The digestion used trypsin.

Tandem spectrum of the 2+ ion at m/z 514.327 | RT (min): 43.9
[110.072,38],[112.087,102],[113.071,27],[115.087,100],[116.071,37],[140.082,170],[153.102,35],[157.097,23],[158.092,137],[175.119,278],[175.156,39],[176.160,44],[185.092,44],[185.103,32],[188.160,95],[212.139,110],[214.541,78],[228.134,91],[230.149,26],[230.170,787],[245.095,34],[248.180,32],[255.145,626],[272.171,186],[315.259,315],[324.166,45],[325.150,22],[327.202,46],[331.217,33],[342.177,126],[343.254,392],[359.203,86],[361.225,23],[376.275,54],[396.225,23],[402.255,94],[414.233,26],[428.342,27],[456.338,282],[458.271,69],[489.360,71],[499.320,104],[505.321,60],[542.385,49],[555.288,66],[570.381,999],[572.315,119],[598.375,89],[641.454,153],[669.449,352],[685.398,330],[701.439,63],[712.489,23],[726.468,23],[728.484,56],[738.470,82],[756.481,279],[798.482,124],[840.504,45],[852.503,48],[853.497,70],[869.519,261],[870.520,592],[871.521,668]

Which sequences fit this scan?
  (+229.16)-ILNVSPR - very strong, 99%

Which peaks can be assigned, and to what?
y1+ at 175.119 | y2+ at 272.171 | y3+ at 359.203 | y4+ at 458.271 | y5+ at 572.315 | y6+ at 685.398 | b1+ at 343.254 | b2+ at 456.338 | b3+ at 570.381 | b4+ at 669.449 | b5+ at 756.481 | y1-NH3+ at 158.092 | y2-NH3+ at 255.145 | y3-NH3+ at 342.177 | y5-NH3+ at 555.288 | b5-H2O+ at 738.470 | a1+ at 315.259 | a2+ at 428.342 | a3+ at 542.385 | a4+ at 641.454 | a5+ at 728.484 | prec-H2O++ at 505.321 | internal SP-CO at 157.097 | internal SP at 185.092 | internal LN at 228.134 | internal LNV at 327.202 | internal LNVS at 414.233 | R-NH3 immonium at 112.087 | whole tag at 230.170

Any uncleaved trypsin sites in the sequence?
No site was missed.

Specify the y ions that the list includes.
y1, y2, y3, y4, y5 and y6.

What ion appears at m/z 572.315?
m/z 572.315 represents y5+, namely the last 5 residues (NVSPR), charge 1+.

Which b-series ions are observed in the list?
b1, b2, b3, b4 and b5.